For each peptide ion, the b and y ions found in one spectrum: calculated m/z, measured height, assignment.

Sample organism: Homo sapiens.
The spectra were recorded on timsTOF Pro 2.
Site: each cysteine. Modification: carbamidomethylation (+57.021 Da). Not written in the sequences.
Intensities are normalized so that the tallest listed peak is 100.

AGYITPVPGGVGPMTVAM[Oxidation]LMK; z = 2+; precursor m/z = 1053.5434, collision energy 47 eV
405.213 68 b4 / 506.261 61 b5
609.310 84 y5 / 702.382 50 b7
1037.519 52 y9 / 1094.541 44 y10
1404.705 100 y14 / 1600.826 44 y16

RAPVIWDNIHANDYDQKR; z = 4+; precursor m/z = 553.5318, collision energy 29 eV
424.267 41 b4 / 537.351 77 b5
546.299 16 y4 / 573.768 100 y9 2+
744.845 89 y12 2+ / 751.879 79 b13 2+
824.390 54 y6 / 837.885 25 y13 2+
838.457 22 b7 / 1009.470 40 y8

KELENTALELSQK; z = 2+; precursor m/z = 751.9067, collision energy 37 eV
362.203 75 y3 / 475.287 100 y4
604.330 50 y5 / 715.362 54 b6
717.414 37 y6 / 889.499 60 y8
1003.542 50 y9 / 1132.584 50 y10
1141.610 28 b10 / 1245.668 37 y11
1374.711 50 y12

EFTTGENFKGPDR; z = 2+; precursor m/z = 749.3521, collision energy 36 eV
444.220 100 y4 / 665.278 56 b6
719.383 48 y6 / 833.426 79 y7
1019.490 47 y9 / 1120.538 76 y10